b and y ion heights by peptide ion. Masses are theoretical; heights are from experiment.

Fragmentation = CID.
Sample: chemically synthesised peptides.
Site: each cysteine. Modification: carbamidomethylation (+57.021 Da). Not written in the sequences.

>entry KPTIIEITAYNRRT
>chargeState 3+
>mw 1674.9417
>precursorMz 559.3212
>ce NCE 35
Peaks
[164.105,1] = b(3)^2+
[216.638,1] = y(3)^2+
[226.155,3] = b(2)
[273.659,1] = y(4)^2+
[276.167,1] = y(2)
[277.189,1] = b(5)^2+
[327.203,1] = b(3)
[355.191,1] = y(5)^2+
[390.709,1] = y(6)^2+
[398.252,1] = b(7)^2+
[432.268,1] = y(3)
[440.287,2] = b(4)
[441.233,1] = y(7)^2+
[448.776,1] = b(8)^2+
[484.295,1] = b(9)^2+
[497.775,4] = y(8)^2+
[546.311,1] = y(4)
[553.371,20] = b(5)
[562.296,1] = y(9)^2+
[618.838,5] = y(10)^2+
[622.848,1] = b(11)^2+
[675.380,5] = y(11)^2+
[682.413,1] = b(6)
[700.898,1] = b(12)^2+
[709.374,1] = y(5)
[725.904,24] = y(12)^2+
[774.431,100] = y(13)^2+
[780.411,1] = y(6)
[795.497,1] = b(7)
[881.459,1] = y(7)
[896.545,1] = b(8)
[967.582,1] = b(9)
[994.543,1] = y(8)
[1123.585,1] = y(9)
[1130.646,1] = b(10)

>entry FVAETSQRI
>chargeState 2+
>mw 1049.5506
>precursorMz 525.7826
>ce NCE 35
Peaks
[247.144,38] = b(2)
[252.150,1] = y(4)^2+
[288.203,5] = y(2)
[318.181,10] = b(3)
[367.196,2] = y(6)^2+
[402.714,5] = y(7)^2+
[416.262,8] = y(3)
[447.224,13] = b(4)
[452.248,2] = y(8)^2+
[460.235,37] = b(8)^2+
[503.294,26] = y(4)
[548.271,5] = b(5)
[604.341,29] = y(5)
[635.304,2] = b(6)
[733.384,20] = y(6)
[763.362,3] = b(7)
[804.421,100] = y(7)
[903.489,1] = y(8)
[919.463,2] = b(8)

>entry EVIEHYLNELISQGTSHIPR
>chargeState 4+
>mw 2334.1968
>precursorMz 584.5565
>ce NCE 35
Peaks
[174.776,1] = y(4)^3+
[175.119,1] = y(1)
[193.132,1] = y(3)^2+
[229.118,2] = b(2)
[237.470,1] = y(6)^3+
[256.477,1] = y(7)^3+
[272.172,3] = y(2)
[299.163,1] = y(8)^3+
[305.177,1] = y(5)^2+
[328.174,1] = y(9)^3+
[342.202,4] = b(3)
[365.868,7] = y(10)^3+
[384.212,5] = y(7)^2+
[385.256,3] = y(3)
[386.187,1] = b(6)^2+
[403.563,5] = y(11)^3+
[446.577,1] = y(12)^3+
[448.241,11] = y(8)^2+
[471.245,20] = b(4)
[484.592,8] = y(13)^3+
[491.757,69] = y(9)^2+
[522.286,4] = y(14)^3+
[522.315,4] = y(4)
[548.299,100] = y(10)^2+
[564.272,8] = b(9)^2+
[576.641,16] = y(15)^3+
[604.841,25] = y(11)^2+
[608.304,3] = b(5)
[609.347,2] = y(5)
[620.814,8] = b(10)^2+
[622.327,3] = y(16)^3+
[665.341,6] = y(17)^3+
[669.362,11] = y(12)^2+
[677.356,8] = b(11)^2+
[688.685,3] = b(18)^3+
[703.036,24] = y(18)^3+
[710.394,2] = y(6)
[720.872,2] = b(12)^2+
[726.384,13] = y(13)^2+
[736.059,2] = y(19)^3+
[767.416,2] = y(7)
[813.412,1] = b(14)^2+
[864.457,1] = y(15)^2+
[884.451,1] = b(7)
[895.474,1] = y(8)
[907.452,1] = b(16)^2+
[932.987,1] = y(16)^2+
[982.506,2] = y(9)
[997.508,1] = y(17)^2+
[998.494,1] = b(8)
[1032.523,1] = b(18)^2+
[1095.591,1] = y(10)
[1127.537,1] = b(9)
[1208.675,1] = y(11)
[1240.621,1] = b(10)
[1337.717,1] = y(12)
[1353.705,1] = b(11)

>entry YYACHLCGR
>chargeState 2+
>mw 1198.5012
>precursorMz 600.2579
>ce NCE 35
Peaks
[175.119,2] = y(1)
[232.140,10] = y(2)
[253.131,1] = y(4)^2+
[321.661,16] = y(5)^2+
[327.134,40] = b(2)
[348.134,1] = b(5)^2+
[392.171,49] = y(3)
[398.171,18] = b(3)
[401.676,17] = y(6)^2+
[404.676,1] = b(6)^2+
[437.195,89] = y(7)^2+
[505.255,69] = y(4)
[513.202,4] = b(8)^2+
[518.726,53] = y(8)^2+
[558.202,12] = b(4)
[642.314,69] = y(5)
[695.261,20] = b(5)
[802.345,59] = y(6)
[808.345,33] = b(6)
[873.382,100] = y(7)
[968.375,10] = b(7)
[1025.397,4] = b(8)
[1036.445,5] = y(8)

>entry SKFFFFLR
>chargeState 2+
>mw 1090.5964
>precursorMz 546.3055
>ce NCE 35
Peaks
[175.119,2] = y(1)
[216.134,21] = b(2)
[288.203,2] = y(2)
[291.674,1] = y(4)^2+
[329.173,1] = b(5)^2+
[363.203,15] = b(3)
[365.208,1] = y(5)^2+
[435.271,8] = y(3)
[438.742,1] = y(6)^2+
[459.250,1] = b(7)^2+
[502.789,8] = y(7)^2+
[510.271,9] = b(4)
[582.340,19] = y(4)
[657.340,4] = b(5)
[729.408,48] = y(5)
[804.408,1] = b(6)
[876.477,100] = y(6)
[917.492,3] = b(7)
[1004.572,1] = y(7)